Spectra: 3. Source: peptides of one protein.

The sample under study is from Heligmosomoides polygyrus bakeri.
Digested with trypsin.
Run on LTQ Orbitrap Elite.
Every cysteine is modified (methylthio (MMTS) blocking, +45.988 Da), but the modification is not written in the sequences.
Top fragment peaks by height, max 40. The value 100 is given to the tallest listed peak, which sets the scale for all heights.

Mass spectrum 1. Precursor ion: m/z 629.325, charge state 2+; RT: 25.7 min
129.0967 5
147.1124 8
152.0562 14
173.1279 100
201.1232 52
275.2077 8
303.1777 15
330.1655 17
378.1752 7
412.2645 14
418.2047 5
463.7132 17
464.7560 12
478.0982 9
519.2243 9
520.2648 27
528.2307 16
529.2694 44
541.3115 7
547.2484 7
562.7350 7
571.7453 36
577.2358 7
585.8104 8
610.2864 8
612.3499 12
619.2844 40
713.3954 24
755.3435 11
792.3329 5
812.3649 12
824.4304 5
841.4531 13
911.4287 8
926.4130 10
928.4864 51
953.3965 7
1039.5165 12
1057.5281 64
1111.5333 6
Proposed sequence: SIESQTAEHKK 0.99
Labelled peaks:
| m/z | ion |
|---|---|
| 147.1124 | y1 |
| 275.2077 | y2 |
| 412.2645 | y3 |
| 541.3115 | y4 |
| 612.3499 | y5 |
| 713.3954 | y6 |
| 841.4531 | y7 |
| 928.4864 | y8 |
| 1057.5281 | y9 |
| 529.2694 | y9^2 |
| 585.8104 | y10^2 |
| 201.1232 | b2 |
| 330.1655 | b3 |
| 1111.5333 | b10 |
| 824.4304 | y7-NH3 |
| 1039.5165 | y9-H2O |
| 520.2648 | y9-H2O^2 |
| 528.2307 | b5-NH3 |
| 173.1279 | a2 |

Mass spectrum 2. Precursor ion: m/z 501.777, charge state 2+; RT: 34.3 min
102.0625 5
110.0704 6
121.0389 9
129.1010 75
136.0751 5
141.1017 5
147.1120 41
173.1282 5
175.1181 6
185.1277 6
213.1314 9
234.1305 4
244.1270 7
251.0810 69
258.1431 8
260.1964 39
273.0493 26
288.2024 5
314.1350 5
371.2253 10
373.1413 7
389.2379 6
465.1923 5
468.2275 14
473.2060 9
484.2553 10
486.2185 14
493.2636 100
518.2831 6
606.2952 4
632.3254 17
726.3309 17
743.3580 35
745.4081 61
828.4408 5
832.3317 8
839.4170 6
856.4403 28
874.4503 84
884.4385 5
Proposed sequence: KELNEEIK 0.99
Labelled peaks:
| m/z | ion |
|---|---|
| 147.1120 | y1 |
| 260.1964 | y2 |
| 389.2379 | y3 |
| 518.2831 | y4 |
| 632.3254 | y5 |
| 745.4081 | y6 |
| 874.4503 | y7 |
| 258.1431 | b2 |
| 371.2253 | b3 |
| 743.3580 | b6 |
| 856.4403 | b7 |
| 129.1010 | y1-H2O |
| 234.1305 | b4-H2O^2 |
| 726.3309 | b6-NH3 |
| 839.4170 | b7-NH3 |
| 828.4408 | a7 |
| 493.2636 | precursor-NH3^2 |
| 486.2185 | ELNE internal |

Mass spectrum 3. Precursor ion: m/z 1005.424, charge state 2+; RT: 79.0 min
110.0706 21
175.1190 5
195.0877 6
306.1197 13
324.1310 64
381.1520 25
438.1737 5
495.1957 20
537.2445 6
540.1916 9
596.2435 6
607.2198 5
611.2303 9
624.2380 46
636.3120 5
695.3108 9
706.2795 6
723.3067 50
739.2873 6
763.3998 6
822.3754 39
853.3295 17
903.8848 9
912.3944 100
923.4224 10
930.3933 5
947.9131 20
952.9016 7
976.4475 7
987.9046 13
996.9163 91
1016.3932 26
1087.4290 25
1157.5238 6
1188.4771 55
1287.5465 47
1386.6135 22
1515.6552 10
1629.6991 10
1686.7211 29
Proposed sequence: DAHGNEVVTAYNQASECR 0.99
Labelled peaks:
| m/z | ion |
|---|---|
| 175.1190 | y1 |
| 540.1916 | y4 |
| 611.2303 | y5 |
| 739.2873 | y6 |
| 853.3295 | y7 |
| 1016.3932 | y8 |
| 1087.4290 | y9 |
| 1188.4771 | y10 |
| 1287.5465 | y11 |
| 1386.6135 | y12 |
| 1515.6552 | y13 |
| 1629.6991 | y14 |
| 912.3944 | y16^2 |
| 947.9131 | y17^2 |
| 324.1310 | b3 |
| 381.1520 | b4 |
| 495.1957 | b5 |
| 624.2380 | b6 |
| 723.3067 | b7 |
| 822.3754 | b8 |
| 923.4224 | b9 |
| 1157.5238 | b11 |
| 903.8848 | y16-NH3^2 |
| 306.1197 | b3-H2O |
| 706.2795 | b7-NH3 |
| 976.4475 | b10-H2O |
| 596.2435 | a6 |
| 695.3108 | a7 |
| 996.9163 | precursor-NH3^2 |
| 195.0877 | HG internal |
| 438.1737 | HGNE internal |
| 110.0706 | immonium H |

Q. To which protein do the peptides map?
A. EGF-like domain-containing protein (HPBE_LOCUS12017, A0A183FUV5).

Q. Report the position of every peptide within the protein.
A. SIESQTAEHKK (123-133), KELNEEIK (133-140), DAHGNEVVTAYNQASECR (164-181).

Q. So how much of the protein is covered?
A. The peptides cover 36 of the 291 residues, i.e. 12%.